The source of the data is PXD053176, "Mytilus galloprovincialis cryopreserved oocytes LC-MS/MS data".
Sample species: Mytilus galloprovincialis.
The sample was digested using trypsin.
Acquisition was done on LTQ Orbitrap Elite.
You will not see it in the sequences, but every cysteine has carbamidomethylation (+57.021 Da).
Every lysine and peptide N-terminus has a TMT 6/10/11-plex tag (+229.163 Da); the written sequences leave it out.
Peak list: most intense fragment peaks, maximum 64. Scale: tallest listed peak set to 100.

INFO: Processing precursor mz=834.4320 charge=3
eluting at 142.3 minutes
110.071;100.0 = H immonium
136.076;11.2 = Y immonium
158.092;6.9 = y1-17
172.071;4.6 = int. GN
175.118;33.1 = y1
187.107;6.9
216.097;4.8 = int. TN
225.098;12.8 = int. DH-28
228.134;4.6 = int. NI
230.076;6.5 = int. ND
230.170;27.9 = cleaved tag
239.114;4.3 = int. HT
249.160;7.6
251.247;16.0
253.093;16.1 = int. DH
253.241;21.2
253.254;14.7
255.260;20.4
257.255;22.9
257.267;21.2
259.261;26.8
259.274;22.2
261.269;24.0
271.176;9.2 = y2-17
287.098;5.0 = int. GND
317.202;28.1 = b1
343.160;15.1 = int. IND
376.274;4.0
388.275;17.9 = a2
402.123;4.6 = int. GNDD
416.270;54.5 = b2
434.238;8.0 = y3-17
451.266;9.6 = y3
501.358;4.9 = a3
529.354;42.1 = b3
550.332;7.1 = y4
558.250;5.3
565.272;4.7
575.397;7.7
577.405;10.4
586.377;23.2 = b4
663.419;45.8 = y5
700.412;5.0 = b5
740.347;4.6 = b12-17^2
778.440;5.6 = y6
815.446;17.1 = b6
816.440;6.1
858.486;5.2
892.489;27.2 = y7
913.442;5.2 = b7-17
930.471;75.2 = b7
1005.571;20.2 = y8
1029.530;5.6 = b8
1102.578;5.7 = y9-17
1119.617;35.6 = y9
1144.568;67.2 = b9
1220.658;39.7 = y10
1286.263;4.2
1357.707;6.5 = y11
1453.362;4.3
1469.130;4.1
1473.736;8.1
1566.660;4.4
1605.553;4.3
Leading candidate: SVLGNDDVDHTNINDLVYLR
Confidence: 99%
Lower-ranked matches: none found
Mass error: -0.8 ppm; Intensity explained: 75%; Backbone bonds with an ion: 18 of 19; Species: Mytilus galloprovincialis; Precursor neutral mass: 2500.274 Da